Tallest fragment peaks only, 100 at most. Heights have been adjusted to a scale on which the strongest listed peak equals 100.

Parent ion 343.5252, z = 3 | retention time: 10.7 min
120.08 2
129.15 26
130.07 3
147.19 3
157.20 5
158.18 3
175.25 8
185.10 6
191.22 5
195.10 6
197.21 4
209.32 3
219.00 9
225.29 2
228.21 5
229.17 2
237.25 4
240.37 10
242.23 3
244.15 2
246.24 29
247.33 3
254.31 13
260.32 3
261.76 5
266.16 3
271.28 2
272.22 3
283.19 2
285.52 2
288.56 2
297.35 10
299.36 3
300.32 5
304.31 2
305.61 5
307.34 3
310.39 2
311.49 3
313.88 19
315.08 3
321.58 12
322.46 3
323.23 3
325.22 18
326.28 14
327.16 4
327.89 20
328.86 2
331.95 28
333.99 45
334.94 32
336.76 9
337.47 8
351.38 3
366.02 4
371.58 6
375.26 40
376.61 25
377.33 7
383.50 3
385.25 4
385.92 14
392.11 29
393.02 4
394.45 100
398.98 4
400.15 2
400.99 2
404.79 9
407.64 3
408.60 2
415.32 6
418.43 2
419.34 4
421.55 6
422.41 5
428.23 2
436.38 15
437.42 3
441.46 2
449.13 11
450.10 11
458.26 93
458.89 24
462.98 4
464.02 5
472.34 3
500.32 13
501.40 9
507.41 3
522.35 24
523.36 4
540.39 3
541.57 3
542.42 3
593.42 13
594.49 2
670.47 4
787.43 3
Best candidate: LKGHAFEAR
Confidence: confident
Competing matches: -
Formula: C46H73N15O12; Monoisotopic mass: 1027.5563 Da; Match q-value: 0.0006; Precursor neutral mass: 1027.554 Da; Residues whose order the peaks leave open: none
Peak assignments: 175.25 y1 | 246.24 y2 | 375.26 y3 | 522.35 y4 | 593.42 y5 | 297.35 y5^2 | 787.43 y7 | 394.45 y7^2 | 458.26 y8^2 | 242.23 b2 | 299.36 b3 | 436.38 b4 | 507.41 b5 | 254.31 b5^2 | 327.89 b6^2 | 271.28 a3 | 219.00 b4^2 or b6^3 | 120.08 imm F | 437.42 b4 13C | 523.36 y4 13C | 594.49 y5 13C

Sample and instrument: Sample origin: Magallana gigas. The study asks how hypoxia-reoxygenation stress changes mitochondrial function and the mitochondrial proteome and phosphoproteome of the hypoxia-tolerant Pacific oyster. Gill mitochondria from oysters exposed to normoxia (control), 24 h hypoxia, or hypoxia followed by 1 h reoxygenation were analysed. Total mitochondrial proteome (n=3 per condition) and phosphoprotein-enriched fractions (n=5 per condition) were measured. The sample: material: gill mitochondria. Digestion was done with trypsin. MS/MS fragmentation: CID. The fragment scans are low resolution (about ±0.5 m/z).